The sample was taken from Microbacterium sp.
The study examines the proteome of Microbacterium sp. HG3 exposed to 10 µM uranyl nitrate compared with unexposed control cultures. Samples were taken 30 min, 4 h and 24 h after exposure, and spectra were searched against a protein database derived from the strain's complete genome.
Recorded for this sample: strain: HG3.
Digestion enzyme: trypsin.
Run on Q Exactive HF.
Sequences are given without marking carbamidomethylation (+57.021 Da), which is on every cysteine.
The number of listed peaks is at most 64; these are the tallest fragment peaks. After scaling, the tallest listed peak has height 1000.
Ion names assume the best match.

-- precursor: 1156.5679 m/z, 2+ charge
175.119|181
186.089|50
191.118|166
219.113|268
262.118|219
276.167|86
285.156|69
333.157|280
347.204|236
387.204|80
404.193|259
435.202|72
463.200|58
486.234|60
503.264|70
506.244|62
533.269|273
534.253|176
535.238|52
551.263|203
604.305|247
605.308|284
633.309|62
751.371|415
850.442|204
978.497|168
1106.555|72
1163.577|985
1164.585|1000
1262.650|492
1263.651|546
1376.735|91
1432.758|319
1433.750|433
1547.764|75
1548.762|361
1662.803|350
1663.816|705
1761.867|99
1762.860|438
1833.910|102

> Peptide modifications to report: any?
Negative.

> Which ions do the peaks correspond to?
mz,ion
175.119,y1
186.089,internal NA
191.118,a2
219.113,b2
262.118,internal FN
276.167,y2
285.156,internal NAV
333.157,internal AFN
347.204,y3
404.193,internal AFNA
463.200,b4-NH3
503.264,internal QQVF
533.269,y5
551.263,b5
604.305,y6
633.309,b6-NH3
751.371,y7
850.442,y8
978.497,y9
1106.555,y10
1163.577,y11
1164.585,y11 iso1
1262.650,y12
1263.651,y12 iso1
1432.758,y14
1433.750,y14 iso1
1547.764,y15
1662.803,y16
1761.867,y17
1762.860,b17-NH3

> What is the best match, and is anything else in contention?
* FAFNAVDDGLVGQQVFAGEATR, probability 99%

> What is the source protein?
1,4-dihydroxy-2-naphthoyl-CoA synthase (menB, A0A147EVL0, Microbacterium testaceum), residues 249 to 270 (shared; other genes: 2).